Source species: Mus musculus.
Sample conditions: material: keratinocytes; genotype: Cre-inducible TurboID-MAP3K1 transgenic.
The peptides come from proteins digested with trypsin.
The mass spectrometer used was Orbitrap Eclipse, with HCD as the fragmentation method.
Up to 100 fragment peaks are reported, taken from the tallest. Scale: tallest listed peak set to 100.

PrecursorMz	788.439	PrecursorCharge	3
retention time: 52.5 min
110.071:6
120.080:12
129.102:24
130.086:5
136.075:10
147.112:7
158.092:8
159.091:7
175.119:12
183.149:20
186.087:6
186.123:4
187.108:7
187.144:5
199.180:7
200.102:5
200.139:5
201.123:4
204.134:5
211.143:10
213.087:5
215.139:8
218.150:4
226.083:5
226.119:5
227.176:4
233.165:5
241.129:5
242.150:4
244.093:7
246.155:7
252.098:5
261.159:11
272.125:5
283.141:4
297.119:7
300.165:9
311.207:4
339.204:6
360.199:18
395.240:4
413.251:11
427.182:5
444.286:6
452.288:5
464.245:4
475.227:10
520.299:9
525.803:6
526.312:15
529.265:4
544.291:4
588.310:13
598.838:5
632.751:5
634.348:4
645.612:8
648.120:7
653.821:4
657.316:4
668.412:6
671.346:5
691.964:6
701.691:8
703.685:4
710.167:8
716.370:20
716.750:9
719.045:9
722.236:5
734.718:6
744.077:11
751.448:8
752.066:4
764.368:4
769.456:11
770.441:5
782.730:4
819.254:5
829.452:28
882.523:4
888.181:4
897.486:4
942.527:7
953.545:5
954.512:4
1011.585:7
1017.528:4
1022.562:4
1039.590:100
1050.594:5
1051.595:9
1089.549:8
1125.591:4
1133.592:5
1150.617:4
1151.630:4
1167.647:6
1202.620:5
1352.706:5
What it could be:
#1 [Carbamidomethyl]-NKIIAATIENAQPILQIDNAR (confidence 60%)
#2 NK[Carbamidomethyl]IIAATIENAQPILQIDNAR (confidence 10%)
These differ only in where the modification sits.
Observed mass: 2362.295 Da
What each peak is (top candidate): y1-NH3 158.092; y1 175.119; int(PI-CO) 183.149; int(NA) 186.087; int(TI-CO) 187.144; int(II-CO) 199.180; int(AQ) 200.102; int(PI) 211.143; int(TI) 215.139; int(EN-H2O) 226.083; int(QP) 226.119; int(II) 227.176; int(LQ) 242.150; int(EN) 244.093; y2 246.155; b2-NH3 283.141; b2 300.165; int(QPI) 339.204; y3 360.199; b3-H2O 395.240; b3 413.251; int(QPIL) 452.288; y4 475.227; y9++ 520.299; y5 588.310; b11++ 598.838; b6 668.412; y6 716.370; b7-H2O 751.448; b7 769.456; y7 829.452; y8 942.527; b9 1011.585; y9-NH3 1022.562; y9 1039.590; y10-NH3 1150.617; y10-NH3 iso1 1151.630; y10 1167.647